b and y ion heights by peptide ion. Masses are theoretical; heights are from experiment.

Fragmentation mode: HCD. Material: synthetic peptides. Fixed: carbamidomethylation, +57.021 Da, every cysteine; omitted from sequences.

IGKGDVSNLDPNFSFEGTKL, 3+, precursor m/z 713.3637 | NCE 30
1367.684	2% <y12>
1254.600	16% <y11>
1210.606	6% <b12>
1139.573	100% <y10>
1042.520	24% <y9>
999.511	69% <b10>
928.477	41% <y8>
884.484	15% <b9>
781.409	57% <y7>
771.400	75% <b8>
694.377	29% <y6>
679.341	3% <b13 2+>
657.357	23% <b7>
627.804	3% <y11 2+>
605.807	3% <b12 2+>
570.290	96% <y10 2+>
548.785	2% <b11 2+>
547.309	25% <y5>
500.259	24% <b10 2+>
471.256	17% <b5>
464.742	1% <y8 2+>
442.745	8% <b9 2+>
418.266	30% <y4>
386.203	15% <b8 2+>
361.245	6% <y3>
356.229	5% <b4>
329.182	2% <b7 2+>
299.208	5% <b3>
285.666	2% <b6 2+>
260.197	32% <y2>
171.113	4% <b2>
132.102	11% <y1>

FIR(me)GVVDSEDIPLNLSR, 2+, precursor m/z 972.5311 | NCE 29
1513.786	16% <y14>
1357.696	7% <y12>
1258.627	4% <y11>
1245.647	20% <b11>
1143.600	78% <y10>
1132.563	91% <b10>
1017.536	5% <b9>
927.526	6% <y8>
812.499	100% <y7>
801.462	79% <b7>
699.415	23% <y6>
431.277	10% <b3>
261.160	3% <b2>
175.119	5% <y1>

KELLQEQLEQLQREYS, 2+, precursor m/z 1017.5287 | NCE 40
1550.745	19% <y12>
1422.686	32% <y11>
1293.643	32% <y10>
1165.585	61% <y9>
1052.501	61% <y8>
982.557	16% <b8>
923.458	81% <y7>
869.473	16% <b7>
795.400	42% <y6>
682.315	55% <y5>
554.257	58% <y4>
484.313	29% <b4>
269.113	19% <y2>
258.145	100% <b2>
106.050	16% <y1>

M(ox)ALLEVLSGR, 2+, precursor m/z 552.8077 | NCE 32
957.573	11% <y9>
886.536	49% <y8>
773.452	100% <y7>
673.359	1% <b6>
660.367	70% <y6>
574.291	3% <b5>
531.325	37% <y5>
445.248	5% <b4>
432.257	22% <y4>
332.164	64% <b3>
319.172	14% <y3>
232.140	4% <y2>
219.080	56% <b2>
175.119	7% <y1>

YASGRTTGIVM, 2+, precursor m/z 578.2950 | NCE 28
1006.532	31% <b10>
992.519	6% <y10>
921.482	30% <y9>
907.463	100% <b9>
834.450	3% <y8>
794.379	15% <b8>
737.358	3% <b7>
636.310	1% <b6>
535.262	1% <b5>
503.769	7% <b10 2+>
454.235	19% <b9 2+>
397.693	4% <b8 2+>
322.140	2% <b3>
249.127	59% <y2>
235.108	20% <b2>
150.058	47% <y1>